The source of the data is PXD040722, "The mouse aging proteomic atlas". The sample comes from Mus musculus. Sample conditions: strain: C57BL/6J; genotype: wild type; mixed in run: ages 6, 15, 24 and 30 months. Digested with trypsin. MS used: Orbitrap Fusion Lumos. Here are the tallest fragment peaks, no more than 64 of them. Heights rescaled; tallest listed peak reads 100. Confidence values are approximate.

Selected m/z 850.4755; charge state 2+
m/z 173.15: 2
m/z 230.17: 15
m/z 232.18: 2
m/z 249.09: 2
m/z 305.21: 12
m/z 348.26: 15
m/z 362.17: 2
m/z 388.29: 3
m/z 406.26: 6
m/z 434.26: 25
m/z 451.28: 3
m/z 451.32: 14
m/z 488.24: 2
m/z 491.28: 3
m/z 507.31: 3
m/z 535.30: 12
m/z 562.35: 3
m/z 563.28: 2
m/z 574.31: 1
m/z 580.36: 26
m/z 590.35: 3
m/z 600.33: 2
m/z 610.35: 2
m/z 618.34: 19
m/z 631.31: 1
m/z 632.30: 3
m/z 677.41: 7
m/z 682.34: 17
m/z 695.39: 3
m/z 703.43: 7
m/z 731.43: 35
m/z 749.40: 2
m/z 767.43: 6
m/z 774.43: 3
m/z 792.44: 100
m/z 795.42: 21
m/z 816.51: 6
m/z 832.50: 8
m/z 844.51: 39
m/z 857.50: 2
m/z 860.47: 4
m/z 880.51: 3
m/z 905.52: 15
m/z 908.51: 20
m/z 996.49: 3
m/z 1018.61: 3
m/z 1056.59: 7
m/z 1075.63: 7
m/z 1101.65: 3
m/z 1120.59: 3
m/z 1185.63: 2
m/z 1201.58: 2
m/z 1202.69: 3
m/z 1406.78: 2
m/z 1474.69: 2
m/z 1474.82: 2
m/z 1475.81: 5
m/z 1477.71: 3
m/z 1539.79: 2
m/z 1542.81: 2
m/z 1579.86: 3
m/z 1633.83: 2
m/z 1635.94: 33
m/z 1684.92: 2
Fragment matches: 451.32 (y1 +K[+304.2071]), 580.36 (y2 +E), 695.39 (y3 +D), 792.44 (y4 +P), 905.52 (y5 +I), 1018.61 (y6 +I), 434.26 (b1 +[+304.2071]-E), 535.30 (b2 +T), 682.34 (b3 +M[+15.9949]), 795.42 (b4 +I), 908.51 (b5 +I), 1120.59 (b7 +PD), 562.35 (y2-H2O), 774.43 (y4-H2O), 1101.65 (y7-CH4SO), 1202.69 (y8-CH4SO), 618.34 (b3-CH4SO), 731.43 (b4-CH4SO), 844.51 (b5-CH4SO), 1056.59 (b7-CH4SO), 1185.63 (b8-CH4SO), 406.26 (a1), 507.31 (a2), 767.43 (a4), 880.51 (a5), 249.09 (int(TM[+15.9949])), 362.17 (int(TM[+15.9949]I)), 305.21 (whole tag)
Assignment: [+304.2071]-ETM[+15.9949]IIPDEK[+304.2071]
How sure: firm
Next best: -
Elemental formula: C62[13C]14H128N12[15N]4O24S
Calculated monoisotopic mass: 1698.9359 Da
Precursor error: +0.3 ppm
Cleavages seen: 8 of 8
Stretches of unproven order: none